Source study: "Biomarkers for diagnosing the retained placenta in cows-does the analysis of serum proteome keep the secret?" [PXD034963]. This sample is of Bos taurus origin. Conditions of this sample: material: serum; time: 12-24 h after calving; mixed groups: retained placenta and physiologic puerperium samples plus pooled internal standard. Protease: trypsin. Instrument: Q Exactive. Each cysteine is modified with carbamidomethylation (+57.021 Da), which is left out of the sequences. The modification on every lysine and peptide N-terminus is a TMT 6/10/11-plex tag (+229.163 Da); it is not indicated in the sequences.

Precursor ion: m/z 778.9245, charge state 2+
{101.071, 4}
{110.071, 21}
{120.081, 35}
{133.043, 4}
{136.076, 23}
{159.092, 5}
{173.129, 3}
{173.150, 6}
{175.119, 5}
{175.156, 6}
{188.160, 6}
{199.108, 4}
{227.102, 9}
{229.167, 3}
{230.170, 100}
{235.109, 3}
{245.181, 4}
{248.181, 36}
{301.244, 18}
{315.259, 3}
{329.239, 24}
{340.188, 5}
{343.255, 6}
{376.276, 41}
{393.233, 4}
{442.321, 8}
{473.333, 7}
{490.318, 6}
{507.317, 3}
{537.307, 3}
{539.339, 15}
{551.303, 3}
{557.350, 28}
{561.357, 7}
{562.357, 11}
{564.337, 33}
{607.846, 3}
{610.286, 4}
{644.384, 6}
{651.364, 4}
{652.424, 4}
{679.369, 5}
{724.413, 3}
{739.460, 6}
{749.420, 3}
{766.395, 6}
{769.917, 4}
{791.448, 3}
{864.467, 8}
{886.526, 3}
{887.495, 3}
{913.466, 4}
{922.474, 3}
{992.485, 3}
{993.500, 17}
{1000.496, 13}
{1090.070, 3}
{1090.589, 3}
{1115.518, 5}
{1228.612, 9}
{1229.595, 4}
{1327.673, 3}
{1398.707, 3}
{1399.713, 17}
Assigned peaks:
mz,ion
376.276,y1 +K
507.317,y2 +M
564.337,y3 +G
679.369,y4 +N(deam)
766.395,y5 +S
913.466,y6 +F
1000.496,y7 +S
1115.518,y8 +D
1228.612,y9 +L
329.239,b1 +V
442.321,b2 +L
557.350,b3 +D
644.384,b4 +S
791.448,b5 +F
993.500,b7 +SN(deam)
539.339,b3-H2O
301.244,a1
769.917,prec-H2O++
235.109,int SF
120.081,immonium F
230.170,whole tag
Interpretation: VLDSFSN(deam)GMK
Chance of being right: 99%
Chemical formula: C63[13C]8H115N13[15N]2O21S; Calculated mass: 1555.8322 Da; Intensity explained: 58%; Source protein: Hemoglobin subunit beta (HBB, P02070); Residues: 66-75; Protein's organism: Bos taurus